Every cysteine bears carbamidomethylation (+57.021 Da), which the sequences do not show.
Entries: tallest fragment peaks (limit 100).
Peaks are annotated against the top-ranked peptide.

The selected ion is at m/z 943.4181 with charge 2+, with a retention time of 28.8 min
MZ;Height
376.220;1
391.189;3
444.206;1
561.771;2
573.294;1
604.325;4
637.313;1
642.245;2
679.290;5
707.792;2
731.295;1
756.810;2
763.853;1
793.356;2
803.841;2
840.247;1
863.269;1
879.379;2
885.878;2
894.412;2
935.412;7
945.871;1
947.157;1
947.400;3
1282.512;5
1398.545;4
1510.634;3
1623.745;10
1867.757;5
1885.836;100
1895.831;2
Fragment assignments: 376.220 b3 | 391.189 y3 | 604.325 b5 | 679.290 y5 | 803.841 y13-NH3 2+ | 879.379 b7 | 1282.512 y10 | 1510.634 y12 | 1885.836 parent
Candidates: {"YVLLDCDNTLCQSER": 0.90}
Theoretical neutral mass: 1884.8346 Da
Bond coverage: 5 of 14
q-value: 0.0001
Source protein: Uncharacterized protein (PDIGIT_LOCUS5630, A0A9W4UBG9)
Observed mass: 1884.822 Da
Residues whose order the peaks leave open: Y1-L3, L4-D5, C6-D7, N8-L10, C11-Q12, S13-R15

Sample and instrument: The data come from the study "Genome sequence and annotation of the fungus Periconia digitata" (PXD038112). Sample from Periconia digitata. Mycelium ground in liquid nitrogen, sequential Tris/NaCl/urea/guanidine extraction, reduction, alkylation, trypsin digestion, C18 cleanup; nanoUHPLC timsTOF Pro PASEF DDA, Aurora C18 column, 57 min gradient. Sample conditions: strain: Y3 (CNCM I-4278); material: mycelium. Proteins were subjected to digestion with trypsin. Analysis was carried out on timsTOF Pro.